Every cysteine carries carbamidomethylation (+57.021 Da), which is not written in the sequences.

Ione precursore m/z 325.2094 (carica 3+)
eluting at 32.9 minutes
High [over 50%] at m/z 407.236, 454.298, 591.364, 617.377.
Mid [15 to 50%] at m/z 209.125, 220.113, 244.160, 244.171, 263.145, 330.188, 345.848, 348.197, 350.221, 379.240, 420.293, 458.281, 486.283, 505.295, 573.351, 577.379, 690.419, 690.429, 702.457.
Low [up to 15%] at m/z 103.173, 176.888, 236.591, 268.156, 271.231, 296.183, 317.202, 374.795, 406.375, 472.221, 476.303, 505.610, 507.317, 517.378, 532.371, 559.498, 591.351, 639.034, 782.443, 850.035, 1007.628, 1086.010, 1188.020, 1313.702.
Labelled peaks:
296.183,y5++
350.221,int(LVH)
454.298,y4
591.364,y5
617.377,b6
690.429,y6
Best match: LGLVHPLPK
Match confidence: fairly high
Alternative assignments: none close
Formula: C47H80N12O10; Precursor mass error: -5.8 ppm; Bond coverage: 4 of 8; Source protein: Indolepyruvate oxidoreductase subunit IorA (NEF87_005012, A0ABY6I2C8); Location: 284-292; Measured neutral mass: 972.606 Da; Order taken from the database: L1-L3, L7-K9

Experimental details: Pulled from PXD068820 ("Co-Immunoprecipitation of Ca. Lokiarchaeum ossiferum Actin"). The sample is from Candidatus Lokiarchaeum ossiferum. Sample conditions: material: formaldehyde-crosslinked cell lysate; treatment: anti-Lokiactin antibody pull-down; extract: immunoprecipitation, on-bead digest. The peptides result from digestion with trypsin. The spectra were recorded on timsTOF HT.